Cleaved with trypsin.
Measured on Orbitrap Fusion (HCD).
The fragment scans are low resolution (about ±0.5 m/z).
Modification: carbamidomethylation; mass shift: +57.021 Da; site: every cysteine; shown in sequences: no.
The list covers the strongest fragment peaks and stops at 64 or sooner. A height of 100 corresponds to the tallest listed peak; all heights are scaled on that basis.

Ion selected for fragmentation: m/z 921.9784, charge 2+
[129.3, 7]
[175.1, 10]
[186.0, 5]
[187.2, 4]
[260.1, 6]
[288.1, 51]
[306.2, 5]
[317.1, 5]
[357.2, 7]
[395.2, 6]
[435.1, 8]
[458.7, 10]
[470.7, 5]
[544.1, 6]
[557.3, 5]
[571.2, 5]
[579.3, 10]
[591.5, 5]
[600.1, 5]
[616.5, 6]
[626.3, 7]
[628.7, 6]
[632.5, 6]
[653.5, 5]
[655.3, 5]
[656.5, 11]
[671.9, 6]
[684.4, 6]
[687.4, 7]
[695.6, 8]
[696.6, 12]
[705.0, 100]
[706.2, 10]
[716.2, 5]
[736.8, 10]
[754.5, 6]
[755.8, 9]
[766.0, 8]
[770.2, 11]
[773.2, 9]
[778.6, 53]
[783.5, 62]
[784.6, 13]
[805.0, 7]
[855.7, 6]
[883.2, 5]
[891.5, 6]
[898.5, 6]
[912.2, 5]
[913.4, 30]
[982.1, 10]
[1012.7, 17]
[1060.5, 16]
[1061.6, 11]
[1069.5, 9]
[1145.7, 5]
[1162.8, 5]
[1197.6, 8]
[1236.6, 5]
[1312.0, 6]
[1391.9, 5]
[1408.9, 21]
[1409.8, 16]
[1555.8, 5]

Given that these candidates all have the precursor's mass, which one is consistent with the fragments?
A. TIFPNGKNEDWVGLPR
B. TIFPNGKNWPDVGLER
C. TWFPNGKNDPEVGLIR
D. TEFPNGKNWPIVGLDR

C; TWFPNGKNDPEVGLIR.

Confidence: 0.99
Fragment matches: 705.0 = y13(2+), 783.5 = y7, 778.6 = y14(2+) or b14(2+), 288.1 = b2 or y2, 1408.9 = y13, 1012.7 = y9, 1060.5 = b9, 1409.8 = y13 iso1, 784.6 = y7 iso1, 1061.6 = b9 iso1, 656.5 = y12(2+), 175.1 = y1, 579.3 = b10(2+), 435.1 = b3, 1197.6 = y11, 898.5 = y8, 260.1 = a2, 557.3 = y5, 1391.9 = y13-NH3